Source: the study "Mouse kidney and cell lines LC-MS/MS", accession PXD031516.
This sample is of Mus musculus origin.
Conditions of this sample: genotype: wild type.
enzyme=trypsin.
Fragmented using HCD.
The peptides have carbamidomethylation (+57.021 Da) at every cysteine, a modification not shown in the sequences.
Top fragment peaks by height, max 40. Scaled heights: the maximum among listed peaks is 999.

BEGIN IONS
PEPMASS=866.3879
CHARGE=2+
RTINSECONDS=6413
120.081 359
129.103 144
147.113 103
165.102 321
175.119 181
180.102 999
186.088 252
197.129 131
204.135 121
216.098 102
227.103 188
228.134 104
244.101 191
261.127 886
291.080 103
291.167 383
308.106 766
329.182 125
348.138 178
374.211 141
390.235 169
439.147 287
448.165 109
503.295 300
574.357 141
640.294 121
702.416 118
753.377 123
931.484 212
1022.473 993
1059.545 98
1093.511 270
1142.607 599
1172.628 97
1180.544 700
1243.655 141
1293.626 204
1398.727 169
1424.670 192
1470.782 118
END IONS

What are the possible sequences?
FCMISAPFCDSQLR
Estimated confidence: 0.99

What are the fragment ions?
ion	m/z
y1	175.119
y4	503.295
y8	1022.473
y9	1093.511
y10	1180.544
y11	1293.626
y12	1424.670
b2	308.106
b3	439.147
int(SQL)	329.182
imm. F	120.081

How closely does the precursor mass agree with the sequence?
m/z calculated: 866.3862. Resulting error: +1.9 ppm.

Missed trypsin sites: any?
No site was missed.

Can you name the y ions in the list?
y1, y4, y8, y9, y10, y11 and y12.